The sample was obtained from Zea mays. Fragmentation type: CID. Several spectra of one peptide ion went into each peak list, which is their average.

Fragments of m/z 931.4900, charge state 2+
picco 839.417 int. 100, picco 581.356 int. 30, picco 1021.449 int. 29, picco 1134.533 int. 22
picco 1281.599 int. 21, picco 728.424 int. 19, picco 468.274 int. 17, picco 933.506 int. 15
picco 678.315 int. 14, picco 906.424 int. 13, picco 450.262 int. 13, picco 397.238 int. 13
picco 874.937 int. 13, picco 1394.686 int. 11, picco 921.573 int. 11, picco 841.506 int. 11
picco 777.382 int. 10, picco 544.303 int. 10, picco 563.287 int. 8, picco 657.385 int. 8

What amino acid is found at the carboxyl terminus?
R = arginine.

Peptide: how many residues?
It contains 17 residues.

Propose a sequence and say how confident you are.
IAPSVIFIDEVDSMLGR (confident, 99%)

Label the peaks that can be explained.
y5 at 563.287, y6 at 678.315, y7 at 777.382, y8 at 906.424, y9 at 1021.449, y10 at 1134.533, y11 at 1281.599, y12 at 1394.686, y15(2+) at 839.417, y16(2+) at 874.937, b5 at 468.274, b6 at 581.356, b7 at 728.424, b8 at 841.506, b5-H2O at 450.262, internal PSVI at 397.238, internal PSVIF at 544.303, internal PSVIFI at 657.385

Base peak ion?
You are looking at y15(2+) at m/z 839.417, which corresponds to the last 15 residues (PSVIFIDEVDSMLGR), charge 2+.